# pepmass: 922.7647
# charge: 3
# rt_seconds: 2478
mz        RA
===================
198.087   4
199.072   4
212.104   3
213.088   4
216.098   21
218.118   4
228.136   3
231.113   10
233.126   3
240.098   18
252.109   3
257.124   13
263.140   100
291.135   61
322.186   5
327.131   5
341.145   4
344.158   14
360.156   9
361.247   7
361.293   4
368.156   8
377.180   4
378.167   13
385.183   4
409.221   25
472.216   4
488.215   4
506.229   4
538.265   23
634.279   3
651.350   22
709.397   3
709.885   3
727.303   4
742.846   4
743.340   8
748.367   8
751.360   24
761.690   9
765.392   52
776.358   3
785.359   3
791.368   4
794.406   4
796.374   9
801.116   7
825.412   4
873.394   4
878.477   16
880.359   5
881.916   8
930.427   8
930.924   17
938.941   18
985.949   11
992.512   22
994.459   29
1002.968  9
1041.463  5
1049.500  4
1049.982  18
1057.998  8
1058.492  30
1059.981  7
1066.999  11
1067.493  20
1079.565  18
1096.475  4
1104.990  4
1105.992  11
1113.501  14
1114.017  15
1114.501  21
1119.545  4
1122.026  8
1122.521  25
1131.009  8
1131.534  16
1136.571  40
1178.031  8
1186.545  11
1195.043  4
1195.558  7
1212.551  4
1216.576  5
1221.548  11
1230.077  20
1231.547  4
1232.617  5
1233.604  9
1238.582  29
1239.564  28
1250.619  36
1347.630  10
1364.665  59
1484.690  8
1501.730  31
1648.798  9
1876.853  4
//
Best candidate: FE[Methyl]SQQQQNNFHNNGSNINLESFR, probability 90%
Molecular formula: C117H172N38O41
Theoretical neutral mass: 2765.2542 Da
Species: Dictyostelium discoideum
Precursor neutral mass: 2765.272 Da
Order not fixed by the main ion series: F1-E2, F22-R23
Peak assignments:
y2 322.186
y3 409.221
y4 538.265
y5 651.350
y6 765.392
y7 878.477
y8 992.512
y9 1079.565
y10 1136.571
y11 1250.619
y12 1364.665
y13 1501.730
y13++ 751.360
y14 1648.798
y15++ 881.916
y16 1876.853
y16++ 938.941
y17++ 1002.968
y18++ 1066.999
y19++ 1131.009
y20++ 1195.043
y21++ 1238.582
b2 291.135
b3 378.167
b4 506.229
b5 634.279
y6-NH3 748.367
y10-NH3 1119.545
y11-H2O 1232.617
y11-NH3 1233.604
y12-NH3 1347.630
y13-NH3 1484.690
y13-NH3++ 742.846
y15-NH3++ 873.394
y16-NH3++ 930.427
y17-NH3++ 994.459
y18-H2O++ 1057.998
y18-NH3++ 1058.492
y19-H2O++ 1122.026
y19-NH3++ 1122.521
y20-NH3++ 1186.545
y21-NH3++ 1230.077
b3-H2O 360.156
b4-H2O 488.215
b19-H2O++ 1105.992
a2 263.140
int. SQ-H2O 198.087
int. SQ 216.098
int. NI 228.136
int. HN 252.109
int. QQ 257.124
int. SQQ 344.158
int. QQQ 385.183
int. SQQQ 472.216
y16-NH3++ iso1 930.924
y18++ iso1 1067.493

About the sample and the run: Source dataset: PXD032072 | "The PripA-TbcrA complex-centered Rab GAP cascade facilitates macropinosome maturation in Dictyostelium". Sampled organism(s): Dictyostelium discoideum. Digested with trypsin. The instrument in this experiment was Q Exactive; ions were fragmented by HCD.